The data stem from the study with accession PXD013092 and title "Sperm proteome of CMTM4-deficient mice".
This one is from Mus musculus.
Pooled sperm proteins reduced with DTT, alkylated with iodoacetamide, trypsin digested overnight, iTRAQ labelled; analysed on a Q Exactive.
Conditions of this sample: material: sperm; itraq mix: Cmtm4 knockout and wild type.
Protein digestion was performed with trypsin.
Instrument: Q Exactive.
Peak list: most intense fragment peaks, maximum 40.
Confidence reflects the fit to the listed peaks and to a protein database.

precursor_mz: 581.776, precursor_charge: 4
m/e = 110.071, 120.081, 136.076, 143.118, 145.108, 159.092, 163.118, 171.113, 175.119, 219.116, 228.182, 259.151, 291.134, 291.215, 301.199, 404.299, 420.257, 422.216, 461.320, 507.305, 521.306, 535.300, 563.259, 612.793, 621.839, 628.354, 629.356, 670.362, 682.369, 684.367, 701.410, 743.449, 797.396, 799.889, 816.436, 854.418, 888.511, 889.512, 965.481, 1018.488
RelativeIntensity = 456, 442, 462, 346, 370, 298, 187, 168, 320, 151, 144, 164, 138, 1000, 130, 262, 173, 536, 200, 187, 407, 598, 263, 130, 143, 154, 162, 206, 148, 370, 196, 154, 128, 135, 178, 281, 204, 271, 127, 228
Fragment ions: y(1) at 291.215 | y(2) at 420.257 | y(3) at 521.306 | y(4) at 684.367 | y(7) at 965.481 | y(8)++ at 563.259 | y(9)++ at 612.793 | b(1) at 259.151 | b(2) at 422.216 | b(3) at 535.300 | b(4) at 682.369 | b(5) at 797.396 | b(6) at 854.418 | a(3) at 507.305 | imm(H) at 110.071 | imm(F) at 120.081 | imm(Y) at 136.076 | whole tag at 145.108
First choice: [iTRAQ4plex]-NYIFDGVM[Oxidation]VC[Carbamidomethyl]SGHYTEK[iTRAQ4plex]
Certainty: 0.99
Alternative assignments: -
Chemical formula: C97[13C]6H154N24[15N]2O31S2 | Explained intensity: 59% | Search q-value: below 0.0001 | Organism: Mus musculus | Residues the ladder does not order: V7-M8, S11-H13